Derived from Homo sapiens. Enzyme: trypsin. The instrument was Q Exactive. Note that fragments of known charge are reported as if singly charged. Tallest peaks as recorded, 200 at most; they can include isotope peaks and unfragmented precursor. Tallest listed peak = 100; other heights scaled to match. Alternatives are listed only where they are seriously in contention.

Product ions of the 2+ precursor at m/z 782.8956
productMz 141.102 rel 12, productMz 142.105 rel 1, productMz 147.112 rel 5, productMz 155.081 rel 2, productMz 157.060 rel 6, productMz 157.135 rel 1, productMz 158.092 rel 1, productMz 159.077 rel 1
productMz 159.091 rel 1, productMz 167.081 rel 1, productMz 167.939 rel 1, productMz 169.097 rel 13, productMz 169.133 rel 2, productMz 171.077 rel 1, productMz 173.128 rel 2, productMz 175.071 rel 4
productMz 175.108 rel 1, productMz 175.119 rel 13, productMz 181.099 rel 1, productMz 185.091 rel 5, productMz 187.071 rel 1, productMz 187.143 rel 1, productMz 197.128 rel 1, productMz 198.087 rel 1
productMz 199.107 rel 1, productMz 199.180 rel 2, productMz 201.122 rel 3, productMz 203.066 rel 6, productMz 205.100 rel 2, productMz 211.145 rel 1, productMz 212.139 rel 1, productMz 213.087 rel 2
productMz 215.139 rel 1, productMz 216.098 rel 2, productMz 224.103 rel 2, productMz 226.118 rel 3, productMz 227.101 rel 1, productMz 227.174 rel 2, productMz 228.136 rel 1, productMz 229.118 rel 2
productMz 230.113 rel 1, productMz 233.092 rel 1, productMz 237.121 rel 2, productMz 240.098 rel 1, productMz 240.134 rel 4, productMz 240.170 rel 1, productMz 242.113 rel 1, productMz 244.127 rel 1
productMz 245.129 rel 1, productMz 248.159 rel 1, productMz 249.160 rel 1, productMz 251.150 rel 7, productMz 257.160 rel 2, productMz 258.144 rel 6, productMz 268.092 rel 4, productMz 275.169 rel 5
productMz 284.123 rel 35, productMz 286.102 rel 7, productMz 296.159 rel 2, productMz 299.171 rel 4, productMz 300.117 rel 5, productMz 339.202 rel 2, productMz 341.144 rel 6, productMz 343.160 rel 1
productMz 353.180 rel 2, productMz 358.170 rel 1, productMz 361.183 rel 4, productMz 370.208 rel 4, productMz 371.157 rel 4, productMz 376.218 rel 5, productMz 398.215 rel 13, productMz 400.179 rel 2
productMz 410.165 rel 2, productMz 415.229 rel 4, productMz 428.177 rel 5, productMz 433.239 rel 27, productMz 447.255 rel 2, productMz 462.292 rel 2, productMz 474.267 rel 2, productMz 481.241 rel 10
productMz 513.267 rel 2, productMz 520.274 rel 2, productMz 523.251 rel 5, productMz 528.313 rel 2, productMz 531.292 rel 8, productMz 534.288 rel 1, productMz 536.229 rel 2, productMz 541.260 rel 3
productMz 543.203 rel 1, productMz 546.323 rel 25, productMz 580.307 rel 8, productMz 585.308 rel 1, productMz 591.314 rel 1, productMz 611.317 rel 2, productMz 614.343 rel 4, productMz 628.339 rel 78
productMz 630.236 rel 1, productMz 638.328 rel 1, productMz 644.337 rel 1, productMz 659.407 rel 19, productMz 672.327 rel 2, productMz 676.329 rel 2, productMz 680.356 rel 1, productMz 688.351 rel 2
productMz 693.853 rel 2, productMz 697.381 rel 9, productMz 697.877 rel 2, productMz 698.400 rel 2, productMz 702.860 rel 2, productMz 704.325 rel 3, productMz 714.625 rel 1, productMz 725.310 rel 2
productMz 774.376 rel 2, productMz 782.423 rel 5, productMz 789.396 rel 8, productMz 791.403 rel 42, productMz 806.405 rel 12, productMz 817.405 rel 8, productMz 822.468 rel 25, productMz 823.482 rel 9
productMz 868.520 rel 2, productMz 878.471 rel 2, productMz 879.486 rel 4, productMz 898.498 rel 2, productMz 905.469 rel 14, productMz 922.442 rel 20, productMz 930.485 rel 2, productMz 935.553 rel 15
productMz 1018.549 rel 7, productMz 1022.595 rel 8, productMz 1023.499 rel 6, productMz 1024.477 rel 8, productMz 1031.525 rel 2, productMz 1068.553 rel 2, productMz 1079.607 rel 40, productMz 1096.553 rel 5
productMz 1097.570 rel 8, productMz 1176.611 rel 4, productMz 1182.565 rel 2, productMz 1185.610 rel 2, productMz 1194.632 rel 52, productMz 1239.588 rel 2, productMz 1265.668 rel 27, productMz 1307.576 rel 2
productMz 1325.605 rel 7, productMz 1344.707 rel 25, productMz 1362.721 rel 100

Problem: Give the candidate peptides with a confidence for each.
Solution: SDPADGSLYILGTQK - 99%

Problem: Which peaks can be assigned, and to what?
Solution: 147.11 y1, 275.17 y2, 376.22 y3, 433.24 y4, 546.32 y5, 659.41 y6, 822.47 y7, 935.55 y8, 1079.61 y10, 1194.63 y11, 1265.67 y12, 1362.72 y13, 203.07 b2, 300.12 b3, 371.16 b4, 543.20 b6, 630.24 b7, 257.16 y2-H2O, 258.14 y2-NH3, 415.23 y4-H2O, 528.31 y5-H2O, 1176.61 y11-H2O, 1344.71 y13-H2O, 725.31 b8-H2O, 175.07 a2, 343.16 a4, 774.38 precursor-NH3++, 141.10 internal PA-CO, 159.08 internal GT, 169.10 internal PA, 173.13 internal SL-CO, 185.09 internal DP-CO, 187.07 internal AD, 199.18 internal IL-CO, 201.12 internal SL, 213.09 internal DP, 227.17 internal IL, 230.11 internal TQ, 284.12 internal DPA, 341.14 internal PADG, 428.18 internal PADGS, 447.26 internal YILG, 541.26 internal PADGSL, 142.11 internal PA-CO iso1

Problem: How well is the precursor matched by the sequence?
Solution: Error in ppm: -0.9 (calculated m/z 782.8963).

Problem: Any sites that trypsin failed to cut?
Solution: No missed cleavages.

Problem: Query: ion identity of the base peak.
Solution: The signal at m/z 1362.721 is annotated y13: the last 13 residues (PADGSLYILGTQK), charge 1+.

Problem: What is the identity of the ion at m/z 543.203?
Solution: Identity of m/z 543.203: b6 - the first 6 residues (SDPADG), charge 1+.